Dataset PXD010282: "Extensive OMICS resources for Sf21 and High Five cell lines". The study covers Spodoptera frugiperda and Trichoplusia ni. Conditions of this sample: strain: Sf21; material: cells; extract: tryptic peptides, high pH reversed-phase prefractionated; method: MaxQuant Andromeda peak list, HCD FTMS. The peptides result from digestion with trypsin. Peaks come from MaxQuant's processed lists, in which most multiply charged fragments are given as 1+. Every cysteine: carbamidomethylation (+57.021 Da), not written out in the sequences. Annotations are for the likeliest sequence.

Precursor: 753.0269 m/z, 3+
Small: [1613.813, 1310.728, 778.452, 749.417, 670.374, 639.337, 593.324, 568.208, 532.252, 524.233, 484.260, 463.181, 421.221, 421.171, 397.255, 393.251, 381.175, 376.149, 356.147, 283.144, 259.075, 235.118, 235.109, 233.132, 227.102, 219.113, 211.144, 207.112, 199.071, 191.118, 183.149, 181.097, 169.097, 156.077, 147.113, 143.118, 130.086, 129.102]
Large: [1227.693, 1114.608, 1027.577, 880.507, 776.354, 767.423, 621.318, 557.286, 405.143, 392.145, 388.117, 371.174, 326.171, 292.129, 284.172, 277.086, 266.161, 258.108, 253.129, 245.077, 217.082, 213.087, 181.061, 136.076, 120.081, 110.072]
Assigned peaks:
147.113: y1 +K
284.172: y2 +H
397.255: y3 +L
557.286: y4 +C
670.374: y5 +L
767.423: y6 +P
880.507: y7 +L
1027.577: y8 +F
1114.608: y9 +S
1227.693: y10 +I
245.077: b2 +DE
392.145: b3 +F
463.181: b4 +A
129.102: y1-H2O
130.086: y1-NH3
266.161: y2-H2O
1310.728: y11-CH4SO
1613.813: y13-H2O
217.082: a2
183.149: LP-CO internal
191.118: FA-CO internal
207.112: AY-CO internal
211.144: LP internal
219.113: FA internal
235.109: AY internal
258.108: QE internal
259.075: EM[Oxidation]-H2O internal
277.086: EM[Oxidation] internal
292.129: YQ internal
371.174: PLC internal
405.143: QEM[Oxidation] internal
421.171: YQE internal
484.260: LPLC internal
568.208: YQEM[Oxidation] internal
621.318: PLCLH internal
110.072: Imm-H
120.081: Imm-F
136.076: Imm-Y
Ranking:
1. DEFAYQEM[Oxidation]ISFLPLCLHK (near certain, 99%)
Chemical formula: C103H153N23O30S2 | Explained intensity: 76% | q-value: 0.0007 | Residues the ladder does not order: D1-E2, Y5-M8